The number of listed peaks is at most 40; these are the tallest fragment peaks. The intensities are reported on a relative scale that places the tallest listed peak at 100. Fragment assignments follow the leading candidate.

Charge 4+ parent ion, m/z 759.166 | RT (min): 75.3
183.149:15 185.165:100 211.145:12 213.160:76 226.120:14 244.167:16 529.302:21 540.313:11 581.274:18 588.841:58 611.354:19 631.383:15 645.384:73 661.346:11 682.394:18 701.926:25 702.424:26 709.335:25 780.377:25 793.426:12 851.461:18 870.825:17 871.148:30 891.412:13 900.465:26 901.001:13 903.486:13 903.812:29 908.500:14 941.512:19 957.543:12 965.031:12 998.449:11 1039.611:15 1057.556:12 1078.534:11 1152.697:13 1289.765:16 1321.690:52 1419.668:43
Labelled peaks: 185.165 [a2]; 213.160 [b2]; 1321.690 [y14-H3PO4]; 1419.668 [y14]; 903.812 [y26^3 13C]; 709.335 [y7]; 780.377 [y8]; 611.354 [y7-H3PO4]; 581.274 [y5]; 682.394 [y8-H3PO4]; 244.167 [y2]; 183.149 [internal LP-CO]; 226.120 [internal PQ]; 891.412 [y9-NH3]; 903.486 [y26^3]; 1152.697 [b11]; 211.145 [internal LP]; 661.346 [y14-H3PO4^2]
Match: VILPPRPGPQPLVHIPEEGVQAGAGLS(+79.97)PK
Confidence in the match: 0.90
PTMs: phosphorylation on S27 | Molecular formula: C135H222N37O40P | Monoisotopic mass: 3032.6212 Da | Intensity explained: 52% | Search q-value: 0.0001 | Species: Mus musculus | Measured neutral mass: 3032.635 Da | Residues the ladder does not order: V1-I2, P4-P11, L12-I15, P16-Q21, G23-A24, G25-S27, P28-K29

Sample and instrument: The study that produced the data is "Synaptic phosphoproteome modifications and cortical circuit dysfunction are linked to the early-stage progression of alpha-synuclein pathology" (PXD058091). Organism(s): Mus musculus. The enzyme used for digestion was trypsin. Acquisition details: instrument Orbitrap Fusion Lumos, fragmentation HCD.